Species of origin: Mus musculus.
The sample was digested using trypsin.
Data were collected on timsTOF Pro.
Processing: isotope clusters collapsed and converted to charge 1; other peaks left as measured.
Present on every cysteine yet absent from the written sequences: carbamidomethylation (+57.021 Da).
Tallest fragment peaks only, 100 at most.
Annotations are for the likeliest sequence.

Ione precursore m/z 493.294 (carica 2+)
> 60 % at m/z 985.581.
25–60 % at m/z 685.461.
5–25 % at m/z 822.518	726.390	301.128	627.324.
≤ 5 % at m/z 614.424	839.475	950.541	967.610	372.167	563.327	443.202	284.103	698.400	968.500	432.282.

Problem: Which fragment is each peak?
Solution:
614.424: y6
685.461: y7 +A
822.518: y8 +H
301.128: b2 +YH
372.167: b3 +A
443.202: b4 +A
627.324: b6 +LA
726.390: b7 +V
839.475: b8 +I
698.400: a7
985.581: precursor

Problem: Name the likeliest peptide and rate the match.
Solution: YHAALAVIK
Match confidence: 99%

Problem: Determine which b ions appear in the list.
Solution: b2, b3, b4, b6, b7 and b8.

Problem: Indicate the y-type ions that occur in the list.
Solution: y6, y7 and y8.